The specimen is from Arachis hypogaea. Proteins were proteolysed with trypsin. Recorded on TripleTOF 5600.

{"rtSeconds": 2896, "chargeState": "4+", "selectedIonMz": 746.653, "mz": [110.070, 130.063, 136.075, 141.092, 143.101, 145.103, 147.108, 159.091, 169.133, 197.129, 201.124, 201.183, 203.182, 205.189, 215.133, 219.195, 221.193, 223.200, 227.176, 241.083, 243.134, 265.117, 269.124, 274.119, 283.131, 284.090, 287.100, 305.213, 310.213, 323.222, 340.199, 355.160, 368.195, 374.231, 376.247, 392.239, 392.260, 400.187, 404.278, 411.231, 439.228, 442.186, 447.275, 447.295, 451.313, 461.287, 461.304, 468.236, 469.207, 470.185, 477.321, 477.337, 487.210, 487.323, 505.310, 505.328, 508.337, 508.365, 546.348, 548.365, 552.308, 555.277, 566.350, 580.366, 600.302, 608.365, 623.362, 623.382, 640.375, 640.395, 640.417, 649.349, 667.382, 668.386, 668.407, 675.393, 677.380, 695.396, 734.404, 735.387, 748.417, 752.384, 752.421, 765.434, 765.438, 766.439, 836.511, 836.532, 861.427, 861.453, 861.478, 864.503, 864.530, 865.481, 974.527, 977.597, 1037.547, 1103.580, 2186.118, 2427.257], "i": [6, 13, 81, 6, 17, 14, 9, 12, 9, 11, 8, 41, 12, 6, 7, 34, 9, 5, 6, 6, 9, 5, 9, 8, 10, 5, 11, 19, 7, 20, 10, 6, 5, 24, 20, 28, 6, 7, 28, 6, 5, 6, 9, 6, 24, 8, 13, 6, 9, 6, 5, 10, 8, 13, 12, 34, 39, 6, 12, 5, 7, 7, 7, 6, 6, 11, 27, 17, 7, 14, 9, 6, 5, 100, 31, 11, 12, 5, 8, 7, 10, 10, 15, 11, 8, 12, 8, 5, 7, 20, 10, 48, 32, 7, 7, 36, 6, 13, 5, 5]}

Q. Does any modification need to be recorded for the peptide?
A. Yes, report an iTRAQ 8-plex tag on the N-terminus, deamidation on N20 and an iTRAQ 8-plex tag on K22.

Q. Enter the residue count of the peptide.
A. 22 amino acid residues.

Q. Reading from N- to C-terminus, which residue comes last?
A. Lysine, symbol K.

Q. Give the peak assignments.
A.
136.075: Y immonium
368.195: y4-NH3++
392.239: b1
451.313: y1
477.337: a2
487.323: b2-H2O
505.328: b2
508.337: y2
623.362: y3
640.395: a3
668.386: b3
734.404: y4-H2O
735.387: y4-NH3
752.384: y11-H2O++
752.421: y4
765.438: b4
836.511: a5
864.503: b5
865.481: y5
977.597: b6
1037.547: y7

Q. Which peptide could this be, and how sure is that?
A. {"(+304.21)-SLYPVLLSNGNLLEEGDLEN(+0.98)GK(+304.21)": "99%"}

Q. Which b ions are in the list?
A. b1, b2, b3, b4, b5 and b6.